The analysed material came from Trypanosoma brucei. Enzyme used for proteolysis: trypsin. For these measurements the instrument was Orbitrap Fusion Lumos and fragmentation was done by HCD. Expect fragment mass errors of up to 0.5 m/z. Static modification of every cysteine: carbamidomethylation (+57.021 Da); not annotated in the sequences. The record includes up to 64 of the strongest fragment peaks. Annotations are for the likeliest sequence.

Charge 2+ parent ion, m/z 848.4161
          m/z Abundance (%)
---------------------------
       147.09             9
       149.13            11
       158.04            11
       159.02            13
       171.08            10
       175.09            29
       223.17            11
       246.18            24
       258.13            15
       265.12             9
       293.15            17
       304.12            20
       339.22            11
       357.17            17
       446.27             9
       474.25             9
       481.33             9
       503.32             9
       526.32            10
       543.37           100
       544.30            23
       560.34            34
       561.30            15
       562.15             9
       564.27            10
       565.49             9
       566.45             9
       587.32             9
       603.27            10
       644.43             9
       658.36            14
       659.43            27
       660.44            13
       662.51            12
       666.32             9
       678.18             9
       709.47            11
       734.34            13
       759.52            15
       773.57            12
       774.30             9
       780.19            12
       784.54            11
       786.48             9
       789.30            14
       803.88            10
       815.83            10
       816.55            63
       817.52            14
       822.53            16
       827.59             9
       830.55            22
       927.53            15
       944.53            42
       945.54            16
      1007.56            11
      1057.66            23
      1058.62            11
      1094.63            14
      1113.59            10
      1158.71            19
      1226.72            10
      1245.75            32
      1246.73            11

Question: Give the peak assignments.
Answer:
159.02 b2
175.09 y1
304.12 b3-H2O
446.27 y4
543.37 y5
544.30 y5 M+1
658.36 y6
734.34 b7-H2O
759.52 y7
816.55 y8
817.52 y8 M+1
927.53 y9-NH3
944.53 y9
945.54 y9 M+1
1057.66 y10
1058.62 y10 M+1
1158.71 y11
1245.75 y12
1246.73 y12 M+1

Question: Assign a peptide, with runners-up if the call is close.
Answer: GTYESTLQGTDPTGLR - 99%

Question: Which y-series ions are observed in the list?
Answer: y1, y4, y5, y6, y7, y8, y9, y10, y11 and y12.

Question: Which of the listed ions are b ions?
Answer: b2.

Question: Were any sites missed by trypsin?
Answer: No site was missed.

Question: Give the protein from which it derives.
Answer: Uncharacterized protein (Tb11.02.1500, Q386B4), residues 470 to 485.